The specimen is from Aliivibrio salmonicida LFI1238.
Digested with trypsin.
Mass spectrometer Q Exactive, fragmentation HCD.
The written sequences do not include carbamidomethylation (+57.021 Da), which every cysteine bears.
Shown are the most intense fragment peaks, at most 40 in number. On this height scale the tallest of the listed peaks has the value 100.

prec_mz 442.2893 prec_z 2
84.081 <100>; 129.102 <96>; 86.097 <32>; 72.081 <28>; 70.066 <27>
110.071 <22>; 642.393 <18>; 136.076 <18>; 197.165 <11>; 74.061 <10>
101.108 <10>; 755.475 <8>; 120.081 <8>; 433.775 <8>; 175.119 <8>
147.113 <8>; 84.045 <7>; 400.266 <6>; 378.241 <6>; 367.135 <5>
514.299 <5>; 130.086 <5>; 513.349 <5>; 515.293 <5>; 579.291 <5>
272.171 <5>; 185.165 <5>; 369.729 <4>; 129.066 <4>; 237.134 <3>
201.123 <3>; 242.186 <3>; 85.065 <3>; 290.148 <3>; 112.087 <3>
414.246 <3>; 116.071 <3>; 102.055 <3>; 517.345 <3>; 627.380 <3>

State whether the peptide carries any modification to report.
No, nothing to report.

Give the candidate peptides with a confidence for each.
KIEIPRK (near certain, 99%)

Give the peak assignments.
147.113 y(1) | 400.266 y(3) | 513.349 y(4) | 642.393 y(5) | 755.475 y(6) | 378.241 y(6)++ | 242.186 b(2) | 129.102 y(1)-H2O | 130.086 y(1)-NH3 | 369.729 y(6)-NH3++ | 101.108 a(1) | 433.775 prec-NH3++ | 70.066 Imm-P | 84.045 Imm-E-H2O | 84.081 Imm-K-NH3 | 86.097 Imm-L/I | 102.055 Imm-E | 112.087 Imm-R-NH3

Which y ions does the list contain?
y1, y3, y4, y5 and y6.